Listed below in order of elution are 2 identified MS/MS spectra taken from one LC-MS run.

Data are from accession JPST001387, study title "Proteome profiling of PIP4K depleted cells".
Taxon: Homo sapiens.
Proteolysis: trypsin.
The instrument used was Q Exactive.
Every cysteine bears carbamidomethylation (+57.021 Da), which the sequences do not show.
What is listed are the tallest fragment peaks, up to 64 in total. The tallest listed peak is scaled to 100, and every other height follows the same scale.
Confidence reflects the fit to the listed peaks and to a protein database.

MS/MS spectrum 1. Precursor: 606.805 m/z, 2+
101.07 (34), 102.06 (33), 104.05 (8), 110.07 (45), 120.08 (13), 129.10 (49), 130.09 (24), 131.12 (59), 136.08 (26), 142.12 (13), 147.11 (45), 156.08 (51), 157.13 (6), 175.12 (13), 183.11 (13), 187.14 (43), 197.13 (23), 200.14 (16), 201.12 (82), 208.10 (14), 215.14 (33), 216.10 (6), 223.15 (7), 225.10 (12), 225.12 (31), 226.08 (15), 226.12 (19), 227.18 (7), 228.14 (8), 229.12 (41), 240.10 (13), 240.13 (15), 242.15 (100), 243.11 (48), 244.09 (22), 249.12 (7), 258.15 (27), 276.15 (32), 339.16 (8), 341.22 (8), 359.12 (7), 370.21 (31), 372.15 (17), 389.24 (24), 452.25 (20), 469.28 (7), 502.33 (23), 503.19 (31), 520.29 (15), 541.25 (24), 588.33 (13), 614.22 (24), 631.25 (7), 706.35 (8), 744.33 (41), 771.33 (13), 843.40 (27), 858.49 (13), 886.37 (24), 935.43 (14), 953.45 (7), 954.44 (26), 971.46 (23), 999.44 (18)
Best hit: LQQVLQMESH
Confidence in the match: near certain
PTMs: none
Formula: C51H85N15O17S
Matched intensity: 43%
Neutral mass: 1211.595 Da
Marked peaks:
156.08: y1
243.11: y2
372.15: y3
503.19: y4
631.25: y5
744.33: y6
843.40: y7
971.46: y8
242.15: b2
370.21: b3
469.28: b4
225.10: y2-H2O
614.22: y5-NH3
953.45: y8-H2O
954.44: y8-NH3
541.25: y9-H2O²⁺
225.12: b2-NH3
452.25: b4-NH3
341.22: int(QVL)
101.07: immonium Q
102.06: immonium E
104.05: immonium M
110.07: immonium H

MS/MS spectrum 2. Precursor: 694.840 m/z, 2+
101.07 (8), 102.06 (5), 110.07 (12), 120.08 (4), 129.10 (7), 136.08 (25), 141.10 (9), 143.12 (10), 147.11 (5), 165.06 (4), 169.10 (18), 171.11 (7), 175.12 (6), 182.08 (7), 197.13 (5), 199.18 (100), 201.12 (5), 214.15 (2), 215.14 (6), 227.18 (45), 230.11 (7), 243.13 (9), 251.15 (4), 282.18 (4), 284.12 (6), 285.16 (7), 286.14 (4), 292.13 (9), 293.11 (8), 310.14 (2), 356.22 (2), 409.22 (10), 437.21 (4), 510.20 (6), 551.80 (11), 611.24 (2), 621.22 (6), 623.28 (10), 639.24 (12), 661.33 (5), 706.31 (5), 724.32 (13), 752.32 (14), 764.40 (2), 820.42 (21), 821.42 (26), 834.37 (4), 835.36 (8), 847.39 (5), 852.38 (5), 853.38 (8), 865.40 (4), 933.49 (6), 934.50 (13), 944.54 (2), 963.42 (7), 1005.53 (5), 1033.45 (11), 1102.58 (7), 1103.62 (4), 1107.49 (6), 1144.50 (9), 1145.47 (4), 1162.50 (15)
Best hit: LLEGEDAHLTQY
Confidence in the match: near certain
PTMs: none
Formula: C61H93N15O22
Matched intensity: 50%
Neutral mass: 1387.665 Da
Marked peaks:
182.08: y1
310.14: y2
661.33: y5
847.39: y7
1033.45: y9
1162.50: y10
227.18: b2
356.22: b3
865.40: b8
292.13: y2-H2O
293.11: y2-NH3
1144.50: y10-H2O
1145.47: y10-NH3
199.18: a2
197.13: int(LT-H2O)
215.14: int(LT)
230.11: int(TQ)
243.13: int(LE)
251.15: int(HL)
437.21: int(DAHL)
101.07: immonium Q
102.06: immonium E
110.07: immonium H
136.08: immonium Y